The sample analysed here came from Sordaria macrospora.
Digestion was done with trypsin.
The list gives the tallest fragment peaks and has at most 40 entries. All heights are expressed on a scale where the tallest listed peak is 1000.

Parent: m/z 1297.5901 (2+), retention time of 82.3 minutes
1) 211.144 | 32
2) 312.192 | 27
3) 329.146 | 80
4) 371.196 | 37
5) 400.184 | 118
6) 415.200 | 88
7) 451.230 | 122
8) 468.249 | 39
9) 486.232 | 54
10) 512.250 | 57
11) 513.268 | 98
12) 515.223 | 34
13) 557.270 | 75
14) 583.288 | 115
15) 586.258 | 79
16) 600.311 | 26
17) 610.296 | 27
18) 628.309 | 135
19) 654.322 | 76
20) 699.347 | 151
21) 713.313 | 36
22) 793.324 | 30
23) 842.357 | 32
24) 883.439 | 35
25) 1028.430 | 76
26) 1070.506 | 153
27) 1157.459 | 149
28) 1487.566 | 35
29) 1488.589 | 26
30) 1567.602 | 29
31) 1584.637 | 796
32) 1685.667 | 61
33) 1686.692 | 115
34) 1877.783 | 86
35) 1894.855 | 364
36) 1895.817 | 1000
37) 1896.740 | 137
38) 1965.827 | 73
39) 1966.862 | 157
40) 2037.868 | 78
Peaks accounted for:
mz,ion
451.23,y3 +FER
713.31,y5 +FD
842.36,y6 +E
1028.43,y8 +GE
1157.46,y9 +E
1487.57,y13
1584.64,y14 +P
1685.67,y15 +T
1895.82,y17 +PL
1966.86,y18 +A
2037.87,y19 +A
415.20,b3 +WLD
486.23,b4 +A
557.27,b5 +A
628.31,b6 +A
699.35,b7 +A
1567.60,y14-NH3
1877.78,y17-H2O
610.30,b6-H2O
600.31,a6
211.14,int(PL)
312.19,int(PLT)
329.15,int(DAAA)
First choice: WLDAAAAPLTPGSADEGEEFDFER 99%
Bonds covered: 13 of 23
From protein: Maintenance of telomere capping protein 1 (SMACR_00555, A0A8S9A306)
Taxon: Sordaria macrospora
Residues whose order the peaks leave open: W1-D3, P8-L9, G12-D15, G17-E18, F20-D21, F22-R24